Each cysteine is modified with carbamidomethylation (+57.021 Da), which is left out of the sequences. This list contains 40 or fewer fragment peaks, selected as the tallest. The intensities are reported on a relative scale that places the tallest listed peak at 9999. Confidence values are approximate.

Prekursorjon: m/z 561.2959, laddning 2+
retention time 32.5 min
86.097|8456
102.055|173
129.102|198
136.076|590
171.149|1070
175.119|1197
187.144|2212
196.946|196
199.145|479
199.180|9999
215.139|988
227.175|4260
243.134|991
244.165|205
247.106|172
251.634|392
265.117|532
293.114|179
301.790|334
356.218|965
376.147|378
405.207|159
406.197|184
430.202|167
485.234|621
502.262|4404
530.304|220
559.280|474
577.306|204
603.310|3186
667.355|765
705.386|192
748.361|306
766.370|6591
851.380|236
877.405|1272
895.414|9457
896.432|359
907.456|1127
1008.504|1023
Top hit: LLEYTPTER
Estimated confidence: confident, 99%
PTMs: none; Elemental formula: C50H80N12O17; Theoretical neutral mass: 1120.5764 Da; Intensity explained: 86%; Bond coverage: 7 of 8; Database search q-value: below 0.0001; Organism: Sordaria macrospora; Residues whose order the peaks leave open: T7-E8
Marked peaks:
imm(L/I)	86.10
imm(E)	102.06
imm(Y)	136.08
y1	175.12
a2	199.18
int LE-CO	215.14
b2	227.18
int LE	243.13
int YT-H2O	247.11
y4++	251.63
int YT	265.12
int EY	293.11
b3	356.22
y3	405.21
int LEY	406.20
y4-NH3	485.23
y4	502.26
y5	603.31
y6-H2O	748.36
y6	766.37
y7-H2O	877.41
y7	895.41
y8	1008.50

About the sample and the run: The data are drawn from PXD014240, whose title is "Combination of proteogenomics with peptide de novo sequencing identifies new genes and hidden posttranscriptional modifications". The sample under study is from Sordaria macrospora. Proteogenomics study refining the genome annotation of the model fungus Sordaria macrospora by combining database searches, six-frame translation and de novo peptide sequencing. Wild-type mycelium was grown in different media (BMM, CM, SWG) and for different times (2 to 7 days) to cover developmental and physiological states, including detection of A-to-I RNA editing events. The sample: strain: R19027 (wild type); genotype: wild type; genome: PRJNA391581; material: mycelium; time: 7 days; medium: BMM liquid medium; method: trypsin digestion, pH 8. enzyme=trypsin.